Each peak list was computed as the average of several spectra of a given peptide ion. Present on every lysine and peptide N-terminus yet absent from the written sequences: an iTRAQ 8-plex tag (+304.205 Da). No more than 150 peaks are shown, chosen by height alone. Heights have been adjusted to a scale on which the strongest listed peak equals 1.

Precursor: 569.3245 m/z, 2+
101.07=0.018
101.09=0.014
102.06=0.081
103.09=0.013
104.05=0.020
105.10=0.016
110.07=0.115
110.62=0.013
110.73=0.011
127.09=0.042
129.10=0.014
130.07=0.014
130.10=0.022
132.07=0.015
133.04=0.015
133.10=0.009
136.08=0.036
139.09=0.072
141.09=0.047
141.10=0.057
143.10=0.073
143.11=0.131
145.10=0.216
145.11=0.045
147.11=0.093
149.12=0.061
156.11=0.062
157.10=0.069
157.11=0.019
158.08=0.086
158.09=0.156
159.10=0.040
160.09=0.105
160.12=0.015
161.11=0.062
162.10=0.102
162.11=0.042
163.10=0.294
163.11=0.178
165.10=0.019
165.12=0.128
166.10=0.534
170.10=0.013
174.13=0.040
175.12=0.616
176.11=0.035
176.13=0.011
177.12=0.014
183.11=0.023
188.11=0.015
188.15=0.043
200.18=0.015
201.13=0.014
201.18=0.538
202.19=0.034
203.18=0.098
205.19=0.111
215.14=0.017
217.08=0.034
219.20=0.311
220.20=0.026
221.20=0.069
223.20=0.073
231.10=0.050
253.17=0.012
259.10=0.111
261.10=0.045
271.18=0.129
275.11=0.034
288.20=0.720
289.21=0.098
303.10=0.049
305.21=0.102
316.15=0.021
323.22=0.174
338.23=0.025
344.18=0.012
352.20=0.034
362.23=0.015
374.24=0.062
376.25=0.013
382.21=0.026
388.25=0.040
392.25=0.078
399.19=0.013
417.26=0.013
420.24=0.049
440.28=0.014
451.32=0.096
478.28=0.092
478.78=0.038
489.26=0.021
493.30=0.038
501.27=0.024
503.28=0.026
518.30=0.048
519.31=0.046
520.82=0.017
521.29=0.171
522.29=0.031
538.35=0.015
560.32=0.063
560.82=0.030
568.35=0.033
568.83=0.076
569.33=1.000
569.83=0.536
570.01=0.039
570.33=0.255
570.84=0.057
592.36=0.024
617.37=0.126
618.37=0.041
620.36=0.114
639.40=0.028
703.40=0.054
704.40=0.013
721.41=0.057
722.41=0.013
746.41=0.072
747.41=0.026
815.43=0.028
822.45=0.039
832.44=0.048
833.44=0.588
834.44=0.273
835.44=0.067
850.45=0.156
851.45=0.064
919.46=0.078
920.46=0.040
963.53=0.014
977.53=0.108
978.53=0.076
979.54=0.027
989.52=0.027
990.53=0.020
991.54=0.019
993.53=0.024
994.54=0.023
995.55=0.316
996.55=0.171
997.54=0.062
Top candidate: SEVTELR
Confidence: 99%
Calculated mass: 1136.6344 Da; Backbone bonds with an ion: 6 of 6; Residues the ladder does not order: none
Fragment matches:
- 102.06: immonium E
- 157.11: y(1)-H2O+
- 158.09: y(1)-NH3+
- 175.12: y(1)+
- 176.13: y(1)+ M+1
- 271.18: y(2)-NH3+
- 288.20: y(2)+
- 289.21: y(2)+ M+1
- 305.21: tag ion
- 344.18: internal TEL
- 392.25: b(1)+
- 493.30: a(2)+
- 501.27: y(4)-NH3+
- 503.28: b(2)-H2O+
- 518.30: y(4)+
- 521.29: b(2)+
- 522.29: b(2)+ M+1
- 560.32: parent-H2O++
- 560.82: parent-H2O++ M+1
- 569.33: parent++
- 569.83: parent++ M+1
- 570.33: parent++ M+2
- 570.84: parent++ M+3
- 592.36: a(3)+
- 617.37: y(5)+
- 618.37: y(5)+ M+1
- 620.36: b(3)+
- 703.40: b(4)-H2O+
- 704.40: b(4)-H2O+ M+1
- 721.41: b(4)+
- 722.41: b(4)+ M+1
- 746.41: y(6)+
- 747.41: y(6)+ M+1
- 822.45: a(5)+
- 832.44: b(5)-H2O+
- 850.45: b(5)+
- 851.45: b(5)+ M+1
- 963.53: b(6)+

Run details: Taxon: Escherichia coli. Fragmentation by HCD.